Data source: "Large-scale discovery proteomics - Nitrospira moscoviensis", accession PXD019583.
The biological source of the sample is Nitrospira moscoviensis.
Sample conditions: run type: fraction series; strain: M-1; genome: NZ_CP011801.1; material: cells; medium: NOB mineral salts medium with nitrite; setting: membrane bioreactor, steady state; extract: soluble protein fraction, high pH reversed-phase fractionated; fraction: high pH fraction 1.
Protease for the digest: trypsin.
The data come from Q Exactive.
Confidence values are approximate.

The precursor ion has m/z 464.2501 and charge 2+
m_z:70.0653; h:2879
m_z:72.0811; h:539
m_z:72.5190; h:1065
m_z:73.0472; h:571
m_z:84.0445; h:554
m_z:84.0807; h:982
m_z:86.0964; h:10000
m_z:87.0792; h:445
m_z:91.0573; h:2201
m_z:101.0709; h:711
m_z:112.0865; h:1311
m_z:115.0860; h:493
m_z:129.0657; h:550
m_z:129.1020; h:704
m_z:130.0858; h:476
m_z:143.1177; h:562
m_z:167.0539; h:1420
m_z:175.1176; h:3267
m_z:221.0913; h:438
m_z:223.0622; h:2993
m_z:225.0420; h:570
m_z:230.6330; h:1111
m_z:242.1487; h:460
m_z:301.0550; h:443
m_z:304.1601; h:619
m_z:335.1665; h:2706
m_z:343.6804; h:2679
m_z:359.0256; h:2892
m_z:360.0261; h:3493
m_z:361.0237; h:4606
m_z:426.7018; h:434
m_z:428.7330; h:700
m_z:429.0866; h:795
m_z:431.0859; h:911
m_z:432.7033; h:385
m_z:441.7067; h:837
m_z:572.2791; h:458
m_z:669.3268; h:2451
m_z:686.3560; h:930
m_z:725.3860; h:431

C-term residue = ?
R = arginine.

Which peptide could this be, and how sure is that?
  AGLPERER	98%

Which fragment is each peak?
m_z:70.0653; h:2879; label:immonium P
m_z:72.0811; h:539; label:unassigned
m_z:72.5190; h:1065; label:unassigned
m_z:73.0472; h:571; label:unassigned
m_z:84.0445; h:554; label:immonium E-H2O
m_z:84.0807; h:982; label:unassigned
m_z:86.0964; h:10000; label:immonium L/I
m_z:87.0792; h:445; label:unassigned
m_z:91.0573; h:2201; label:unassigned
m_z:101.0709; h:711; label:a(2)
m_z:112.0865; h:1311; label:immonium R-NH3
m_z:115.0860; h:493; label:unassigned
m_z:129.0657; h:550; label:b(2)
m_z:129.1020; h:704; label:unassigned
m_z:130.0858; h:476; label:unassigned
m_z:143.1177; h:562; label:unassigned
m_z:167.0539; h:1420; label:unassigned
m_z:175.1176; h:3267; label:y(1)
m_z:221.0913; h:438; label:unassigned
m_z:223.0622; h:2993; label:unassigned
m_z:225.0420; h:570; label:unassigned
m_z:230.6330; h:1111; label:unassigned
m_z:242.1487; h:460; label:b(3)
m_z:301.0550; h:443; label:unassigned
m_z:304.1601; h:619; label:y(2)
m_z:335.1665; h:2706; label:y(5)-NH3^2
m_z:343.6804; h:2679; label:y(5)^2
m_z:359.0256; h:2892; label:unassigned
m_z:360.0261; h:3493; label:unassigned
m_z:361.0237; h:4606; label:unassigned
m_z:426.7018; h:434; label:unassigned
m_z:428.7330; h:700; label:y(7)^2
m_z:429.0866; h:795; label:unassigned
m_z:431.0859; h:911; label:unassigned
m_z:432.7033; h:385; label:unassigned
m_z:441.7067; h:837; label:unassigned
m_z:572.2791; h:458; label:y(4)-NH3
m_z:669.3268; h:2451; label:y(5)-NH3
m_z:686.3560; h:930; label:y(5)
m_z:725.3860; h:431; label:unassigned

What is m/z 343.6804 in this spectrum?
The m/z 343.6804 peak is y(5)^2, meaning the last 5 residues (PERER), charge 2+.

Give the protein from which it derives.
Uncharacterized protein (NITMOv2_4221, A0A0K2GI29), residues 99 to 106.

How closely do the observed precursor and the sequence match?
The error is -8.3 ppm, given a calculated m/z of 464.2540.

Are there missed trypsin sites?
Missed cleavages: 1; C-terminal to R6.